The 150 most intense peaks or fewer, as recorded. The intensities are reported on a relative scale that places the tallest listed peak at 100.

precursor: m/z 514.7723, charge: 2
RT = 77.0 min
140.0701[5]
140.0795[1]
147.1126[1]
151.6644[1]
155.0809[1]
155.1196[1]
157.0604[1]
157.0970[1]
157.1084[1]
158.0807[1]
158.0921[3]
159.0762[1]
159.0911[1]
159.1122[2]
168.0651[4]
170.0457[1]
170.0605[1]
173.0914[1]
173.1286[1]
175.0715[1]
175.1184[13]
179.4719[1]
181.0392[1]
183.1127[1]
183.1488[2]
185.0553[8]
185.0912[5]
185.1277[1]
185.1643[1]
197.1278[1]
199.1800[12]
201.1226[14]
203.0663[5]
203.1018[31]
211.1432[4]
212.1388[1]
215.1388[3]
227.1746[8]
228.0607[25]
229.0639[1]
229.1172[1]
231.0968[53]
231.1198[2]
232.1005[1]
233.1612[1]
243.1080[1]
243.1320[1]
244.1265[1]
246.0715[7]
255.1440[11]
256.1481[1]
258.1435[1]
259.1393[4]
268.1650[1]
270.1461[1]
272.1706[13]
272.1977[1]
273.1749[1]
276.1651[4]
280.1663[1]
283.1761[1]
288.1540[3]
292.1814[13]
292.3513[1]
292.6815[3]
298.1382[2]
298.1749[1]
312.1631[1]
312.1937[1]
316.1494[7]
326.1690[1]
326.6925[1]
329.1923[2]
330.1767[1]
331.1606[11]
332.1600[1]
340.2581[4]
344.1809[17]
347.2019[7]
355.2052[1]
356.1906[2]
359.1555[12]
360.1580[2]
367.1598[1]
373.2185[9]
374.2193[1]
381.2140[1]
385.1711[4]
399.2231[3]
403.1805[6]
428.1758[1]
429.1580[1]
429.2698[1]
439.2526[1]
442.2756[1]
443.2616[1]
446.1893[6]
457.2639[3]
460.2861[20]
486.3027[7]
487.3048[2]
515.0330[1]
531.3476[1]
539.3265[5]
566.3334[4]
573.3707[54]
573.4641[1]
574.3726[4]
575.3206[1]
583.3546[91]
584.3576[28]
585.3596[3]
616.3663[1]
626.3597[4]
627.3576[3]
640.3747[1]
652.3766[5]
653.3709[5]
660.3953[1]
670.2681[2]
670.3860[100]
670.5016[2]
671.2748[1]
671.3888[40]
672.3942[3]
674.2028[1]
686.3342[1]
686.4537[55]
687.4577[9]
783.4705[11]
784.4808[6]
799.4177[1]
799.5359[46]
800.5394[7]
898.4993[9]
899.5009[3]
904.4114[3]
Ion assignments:
  175.1184 y1
  272.1706 y2
  373.2185 y3
  486.3027 y4
  583.3546 y5
  292.1814 y5++
  670.3860 y6
  783.4705 y7
  898.4993 y8
  246.0715 b2
  359.1555 b3
  446.1893 b4
  157.1084 y1-H2O
  158.0921 y1-NH3
  255.1440 y2-NH3
  355.2052 y3-H2O
  356.1906 y3-NH3
  566.3334 y5-NH3
  283.1761 y5-H2O++
  652.3766 y6-H2O
  326.6925 y6-H2O++
  228.0607 b2-H2O
  428.1758 b4-H2O
  331.1606 a3
  157.0970 int SP-CO
  173.1286 int IS-CO
  183.1127 int IS-H2O
  183.1488 int PL-CO
  185.0912 int SP
  197.1278 int LT-H2O
  201.1226 int IS
  211.1432 int PL
  215.1388 int LT
  229.1172 int DI
  280.1663 int ISP-H2O
  298.1382 int DIS-H2O
  298.1749 int ISP
  312.1937 int PLT
  316.1494 int DIS
  399.2231 int SPLT
  229.0639 b2-H2O isotope
  256.1481 y2-NH3 isotope
  273.1749 y2 isotope
  292.6815 y5++ isotope
  360.1580 b3 isotope
  374.2193 y3 isotope
  487.3048 y4 isotope
  584.3576 y5 isotope
  585.3596 y5 2nd isotope
  671.3888 y6 isotope
  672.3942 y6 2nd isotope
  784.4808 y7 isotope
  899.5009 y8 isotope
Peptide: (carb)-SDISPLTPR 0.90
Precursor error: +0.2 ppm
Explained intensity: 53%
Bond coverage: 8 of 8
Protein: Microtubule-associated protein 1B (Map1b, P15205)
Position in protein: 1775-1783
Observed mass: 1027.530 Da

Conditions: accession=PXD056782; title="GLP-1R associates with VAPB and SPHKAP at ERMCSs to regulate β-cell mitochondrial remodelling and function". Sample organism: Rattus norvegicus. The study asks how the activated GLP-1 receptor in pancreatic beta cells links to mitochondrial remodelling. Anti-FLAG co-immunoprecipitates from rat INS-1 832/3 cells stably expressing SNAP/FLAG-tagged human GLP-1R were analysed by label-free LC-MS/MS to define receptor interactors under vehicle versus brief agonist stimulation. Experimental condition: material: beta cell line (insulinoma cells); extract: anti-FLAG co-immunoprecipitate, on-bead tryptic digest. The protein sample was treated with trypsin for digestion. Acquisition details: instrument Q Exactive, fragmentation HCD.